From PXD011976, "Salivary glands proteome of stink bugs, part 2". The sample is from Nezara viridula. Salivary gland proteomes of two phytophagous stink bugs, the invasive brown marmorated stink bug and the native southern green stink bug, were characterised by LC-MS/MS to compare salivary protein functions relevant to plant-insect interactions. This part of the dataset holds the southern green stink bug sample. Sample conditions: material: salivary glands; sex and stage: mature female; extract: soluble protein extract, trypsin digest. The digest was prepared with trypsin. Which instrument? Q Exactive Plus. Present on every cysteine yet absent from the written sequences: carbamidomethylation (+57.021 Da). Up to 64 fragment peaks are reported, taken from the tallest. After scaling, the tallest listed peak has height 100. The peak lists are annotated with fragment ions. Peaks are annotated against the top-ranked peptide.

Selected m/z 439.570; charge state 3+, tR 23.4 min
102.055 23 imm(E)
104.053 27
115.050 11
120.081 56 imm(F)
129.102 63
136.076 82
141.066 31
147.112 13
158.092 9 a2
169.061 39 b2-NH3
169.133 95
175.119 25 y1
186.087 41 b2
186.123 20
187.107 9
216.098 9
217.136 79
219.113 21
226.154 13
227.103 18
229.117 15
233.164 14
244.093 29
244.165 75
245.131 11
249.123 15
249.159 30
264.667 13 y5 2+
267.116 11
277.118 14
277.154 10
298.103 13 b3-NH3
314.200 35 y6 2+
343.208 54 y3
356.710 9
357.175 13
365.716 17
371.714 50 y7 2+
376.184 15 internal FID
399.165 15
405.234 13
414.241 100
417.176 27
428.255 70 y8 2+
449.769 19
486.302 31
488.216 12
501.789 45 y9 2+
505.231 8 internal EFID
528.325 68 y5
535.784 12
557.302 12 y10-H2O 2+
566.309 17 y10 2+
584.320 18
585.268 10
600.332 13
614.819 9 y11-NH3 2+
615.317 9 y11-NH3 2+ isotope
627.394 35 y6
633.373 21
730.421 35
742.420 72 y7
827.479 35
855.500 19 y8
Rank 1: ANEFIDVGKPAR, 0.99
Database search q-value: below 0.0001; Source protein: Eukaryotic translation initiation factor 3 subunit A (NEZAVI_LOCUS12718, A0A9P0HMB6); Position in protein: 15-26; Taxon: Nezara viridula; Measured neutral mass: 1315.688 Da; Order not fixed by the main ion series: A1-N2, G8-K9, P10-A11
Probably mixed in: LMGGEPPFGGKPK [z=3] - y1 147.112, y2 244.165, b2 245.131, y5 486.302, b5 488.216, b6 585.268, y6 633.373, y7 730.421, y8 827.479